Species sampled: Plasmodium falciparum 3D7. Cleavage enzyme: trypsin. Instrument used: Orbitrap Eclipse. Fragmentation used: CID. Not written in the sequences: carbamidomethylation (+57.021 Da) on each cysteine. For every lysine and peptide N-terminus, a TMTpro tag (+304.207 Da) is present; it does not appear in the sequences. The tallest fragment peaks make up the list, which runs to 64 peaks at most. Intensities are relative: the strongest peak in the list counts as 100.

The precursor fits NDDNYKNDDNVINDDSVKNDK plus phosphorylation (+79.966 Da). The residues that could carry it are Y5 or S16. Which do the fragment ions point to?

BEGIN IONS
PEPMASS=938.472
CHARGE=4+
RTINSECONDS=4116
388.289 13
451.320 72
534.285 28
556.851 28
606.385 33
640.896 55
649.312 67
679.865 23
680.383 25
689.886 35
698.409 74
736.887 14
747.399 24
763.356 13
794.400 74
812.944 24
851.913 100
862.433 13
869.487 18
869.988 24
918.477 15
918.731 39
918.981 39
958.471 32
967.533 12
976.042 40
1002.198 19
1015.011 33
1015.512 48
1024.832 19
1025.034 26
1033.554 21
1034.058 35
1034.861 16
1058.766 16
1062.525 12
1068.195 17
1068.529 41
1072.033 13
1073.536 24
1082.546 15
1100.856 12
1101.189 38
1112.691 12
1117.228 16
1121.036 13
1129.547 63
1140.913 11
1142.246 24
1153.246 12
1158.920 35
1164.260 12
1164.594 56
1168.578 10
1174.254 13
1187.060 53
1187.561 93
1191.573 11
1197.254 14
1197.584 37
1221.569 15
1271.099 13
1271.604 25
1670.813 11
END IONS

Ion evidence (b8^2 at 794.400, b9^2 at 851.913 and b14^2 at 1129.547) fits S16, not Y5. The modification sits at S16, so the peptide is NDDNYKNDDNVINDDS[Phospho]VKNDK.

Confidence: confident
Identified fragments: {"y1": 451.320, "y4": 1112.691, "y4^2": 556.851, "y5^2": 606.385, "y6^2": 689.886, "y7^2": 747.399, "y10^2": 918.477, "y12^2": 1025.034, "y13^2": 1082.546, "y18^3": 1034.861, "b2": 534.285, "b3": 649.312, "b4": 763.356, "b6^2": 679.865, "b7^2": 736.887, "b8^2": 794.400, "b9^2": 851.913, "b11^2": 958.471, "b12^2": 1015.011, "b13^2": 1072.033, "b14^2": 1129.547, "b15^2": 1187.060, "b20^3": 1100.856, "y6-H3PO4^2": 640.896, "y7-H3PO4^2": 698.409, "y9-H3PO4^2": 812.944, "y10-H3PO4^2": 869.487, "y12-H3PO4^2": 976.042, "y13-H3PO4^2": 1033.554, "y13-H2O^2": 1073.536, "b14-NH3^2": 1121.036, "b16-H3PO4^2": 1221.569, "b17-H3PO4^2": 1271.099, "y10-H3PO4^2 M+1": 869.988, "b12^2 M+1": 1015.512, "y13-H3PO4^2 M+1": 1034.058, "b20^3 M+1": 1101.189, "b15^2 M+1": 1187.561, "b17-H3PO4^2 M+1": 1271.604}